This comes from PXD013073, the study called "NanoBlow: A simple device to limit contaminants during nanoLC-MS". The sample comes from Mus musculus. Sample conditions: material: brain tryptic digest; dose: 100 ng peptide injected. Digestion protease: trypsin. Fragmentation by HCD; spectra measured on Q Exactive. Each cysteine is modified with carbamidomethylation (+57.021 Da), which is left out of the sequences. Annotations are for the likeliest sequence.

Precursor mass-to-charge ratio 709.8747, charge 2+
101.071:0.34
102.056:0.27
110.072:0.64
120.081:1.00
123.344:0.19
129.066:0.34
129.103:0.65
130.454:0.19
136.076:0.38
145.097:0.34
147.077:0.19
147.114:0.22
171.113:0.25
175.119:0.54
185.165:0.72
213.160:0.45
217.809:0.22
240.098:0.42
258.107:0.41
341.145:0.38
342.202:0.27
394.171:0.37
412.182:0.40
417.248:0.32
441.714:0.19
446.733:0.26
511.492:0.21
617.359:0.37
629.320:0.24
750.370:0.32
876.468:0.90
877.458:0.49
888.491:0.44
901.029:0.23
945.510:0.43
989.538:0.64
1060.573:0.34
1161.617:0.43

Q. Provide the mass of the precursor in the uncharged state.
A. First m/z − 1.00728, then × 2: 1417.735 Da.

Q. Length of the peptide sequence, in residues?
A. It has 12 residues.

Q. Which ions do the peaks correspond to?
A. 175.119 is y1 | 417.248 is y3 | 617.359 is y5 | 876.468 is y7 | 989.538 is y8 | 1060.573 is y9 | 1161.617 is y10 | 258.107 is b2 | 240.098 is b2-H2O | 341.145 is b3-H2O | 412.182 is b4-H2O | 102.056 is a1 | 101.071 is immonium Q

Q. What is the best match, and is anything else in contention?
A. EQTALCVSILER
Certainty: 0.99
Competing matches: nothing close

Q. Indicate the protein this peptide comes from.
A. 26S proteasome non-ATPase regulatory subunit 5 (Psmd5, Q8BJY1), residues 59 to 70.

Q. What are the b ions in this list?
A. b2.